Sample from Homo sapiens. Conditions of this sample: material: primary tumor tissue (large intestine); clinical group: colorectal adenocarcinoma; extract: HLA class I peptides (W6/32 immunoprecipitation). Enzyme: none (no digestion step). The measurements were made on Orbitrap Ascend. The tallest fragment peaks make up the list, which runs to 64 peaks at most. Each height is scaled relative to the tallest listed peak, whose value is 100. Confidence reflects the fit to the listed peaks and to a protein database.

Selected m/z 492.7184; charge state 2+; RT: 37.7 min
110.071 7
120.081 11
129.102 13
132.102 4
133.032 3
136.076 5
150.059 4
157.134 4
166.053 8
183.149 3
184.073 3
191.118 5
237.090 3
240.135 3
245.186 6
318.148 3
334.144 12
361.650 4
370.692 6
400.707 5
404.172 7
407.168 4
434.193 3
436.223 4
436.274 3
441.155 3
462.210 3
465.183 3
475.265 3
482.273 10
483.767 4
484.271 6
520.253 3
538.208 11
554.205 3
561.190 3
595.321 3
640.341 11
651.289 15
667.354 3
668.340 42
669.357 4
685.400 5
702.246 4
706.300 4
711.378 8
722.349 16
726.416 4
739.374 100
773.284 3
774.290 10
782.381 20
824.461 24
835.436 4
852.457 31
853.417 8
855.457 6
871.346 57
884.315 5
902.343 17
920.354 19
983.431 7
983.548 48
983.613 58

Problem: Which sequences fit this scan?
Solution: LPDGHMPAM[Oxidation]
ID confidence: strong, 95%

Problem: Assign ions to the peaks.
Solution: 871.346 [y_8], 651.289 [b_6], 334.144 [y_3], 774.290 [y_7], 166.053 [y_1], 110.071 [imm. H], 465.183 [y_4], 520.253 [b_5], 183.149 [a_2], 237.090 [y_2]
Probable co-eluting peptide: KESVSHAIL (2+, m/z 492.28): 132.102 [y_1], 245.186 [y_2], 668.340 [b_6], 726.416 [y_7], 739.374 [b_7], 852.457 [b_8], 855.457 [y_8]